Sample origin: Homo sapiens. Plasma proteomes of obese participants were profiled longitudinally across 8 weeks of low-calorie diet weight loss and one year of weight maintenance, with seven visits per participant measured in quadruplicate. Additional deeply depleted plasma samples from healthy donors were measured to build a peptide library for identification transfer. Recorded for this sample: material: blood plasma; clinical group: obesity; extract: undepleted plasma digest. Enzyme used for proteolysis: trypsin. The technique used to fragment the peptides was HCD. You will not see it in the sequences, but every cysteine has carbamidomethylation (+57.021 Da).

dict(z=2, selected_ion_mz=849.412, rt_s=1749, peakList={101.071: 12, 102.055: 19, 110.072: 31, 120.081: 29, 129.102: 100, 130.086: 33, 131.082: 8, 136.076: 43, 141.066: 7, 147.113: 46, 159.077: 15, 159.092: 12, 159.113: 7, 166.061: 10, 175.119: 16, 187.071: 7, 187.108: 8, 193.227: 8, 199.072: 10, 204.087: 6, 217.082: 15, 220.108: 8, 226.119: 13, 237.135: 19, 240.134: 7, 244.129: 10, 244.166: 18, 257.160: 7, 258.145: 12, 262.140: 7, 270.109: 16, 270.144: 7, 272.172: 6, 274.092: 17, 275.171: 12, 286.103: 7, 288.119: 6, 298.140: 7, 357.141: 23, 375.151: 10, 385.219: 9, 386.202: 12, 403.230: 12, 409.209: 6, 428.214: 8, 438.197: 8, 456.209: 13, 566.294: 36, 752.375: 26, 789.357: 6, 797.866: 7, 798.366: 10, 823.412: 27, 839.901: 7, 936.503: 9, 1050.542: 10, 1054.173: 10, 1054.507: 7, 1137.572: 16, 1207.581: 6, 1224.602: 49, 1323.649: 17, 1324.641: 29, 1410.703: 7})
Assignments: Imm-Q 101.071; y1-H2O 129.102; y1-NH3 130.086; a2 131.082; Imm-Y 136.076; b2-H2O 141.066; y1 147.113; b2 159.077; Imm-W 159.092; int. SV-CO 159.113; int. SV 187.108; int. SQ(deam)-H2O 199.072; int. SQ(deam) 217.082; y2-H2O 257.160; y2-NH3 258.145; b3-H2O 270.109; y2 275.171; b3 288.119; b4-H2O 357.141; b4 375.151; y3-H2O 385.219; y3-NH3 386.202; y3 403.230; b5-H2O 456.209; y4 566.294; y5 752.375; y6 823.412; y7 936.503; y8 1050.542; y9 1137.572; y10-NH3 1207.581; y10 1224.602; y12 1410.703
Best hit: ASQ(deam)SVSSNLAWYQQK (confidence 0.99)
Matched intensity: 63%